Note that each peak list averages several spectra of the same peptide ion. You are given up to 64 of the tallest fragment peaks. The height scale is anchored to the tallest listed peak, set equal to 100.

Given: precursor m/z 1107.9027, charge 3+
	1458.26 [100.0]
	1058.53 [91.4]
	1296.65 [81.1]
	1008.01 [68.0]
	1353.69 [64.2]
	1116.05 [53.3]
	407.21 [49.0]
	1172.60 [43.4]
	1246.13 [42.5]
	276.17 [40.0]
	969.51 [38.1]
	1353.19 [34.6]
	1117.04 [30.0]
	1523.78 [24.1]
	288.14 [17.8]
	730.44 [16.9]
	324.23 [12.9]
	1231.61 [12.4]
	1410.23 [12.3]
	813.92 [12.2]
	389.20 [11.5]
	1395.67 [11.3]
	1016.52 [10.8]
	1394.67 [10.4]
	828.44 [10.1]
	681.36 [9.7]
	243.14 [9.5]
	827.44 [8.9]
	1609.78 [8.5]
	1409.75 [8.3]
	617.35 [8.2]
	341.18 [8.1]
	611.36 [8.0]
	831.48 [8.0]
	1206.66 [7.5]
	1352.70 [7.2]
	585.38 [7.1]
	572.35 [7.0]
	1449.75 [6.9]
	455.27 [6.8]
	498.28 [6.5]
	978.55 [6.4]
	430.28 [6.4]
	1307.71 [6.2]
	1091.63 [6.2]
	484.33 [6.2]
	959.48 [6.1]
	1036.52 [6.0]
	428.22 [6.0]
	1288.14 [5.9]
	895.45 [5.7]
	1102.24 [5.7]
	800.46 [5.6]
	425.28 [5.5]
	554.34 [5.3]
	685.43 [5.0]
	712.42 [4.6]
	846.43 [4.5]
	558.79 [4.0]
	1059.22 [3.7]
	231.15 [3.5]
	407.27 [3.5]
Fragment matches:
| m/z | ion |
|---|---|
| 430.28 | y4 |
| 558.79 | y10^2 |
| 813.92 | y16^2 |
| 895.45 | y17^2 |
| 959.48 | y19^2 |
| 1008.01 | y20^2 |
| 1058.53 | y21^2 |
| 1116.05 | y22^2 |
| 1172.60 | y23^2 |
| 1296.65 | y25^2 |
| 1353.19 | y26^2 |
| 1409.75 | y27^2 |
| 1458.26 | y28^2 |
| 1523.78 | y29^2 |
| 276.17 | b2 |
| 407.21 | b3 |
| 617.35 | b5 |
| 730.44 | b6 |
| 978.55 | b8 |
| 1091.63 | b9 |
| 1206.66 | b10 |
| 1307.71 | b11 |
| 1288.14 | y25-NH3^2 |
| 1449.75 | y28-NH3^2 |
| 389.20 | b3-H2O |
| 1102.24 | precursor-NH3^3 |
| 324.23 | int(PII) |
| 425.28 | int(PIIT) |
| 455.27 | int(MPII) |
| 572.35 | int(PIITF) |
| 685.43 | int(PIITFI) |
| 1353.69 | y26^2 13C |
| 1410.23 | y27^2 13C |
Top candidate: FKMPIITFIDTPGAYPGVGAEERGQSEAIAR
How sure: 0.99
Calculated monoisotopic mass: 3320.6863 Da
Protein's organism: Escherichia coli
Order taken from the database: F1-K2, T7-F8, G13-A14, P16-E21, E22-E27, A28-R31

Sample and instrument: Species: Escherichia coli. Peptide fragmentation: HCD.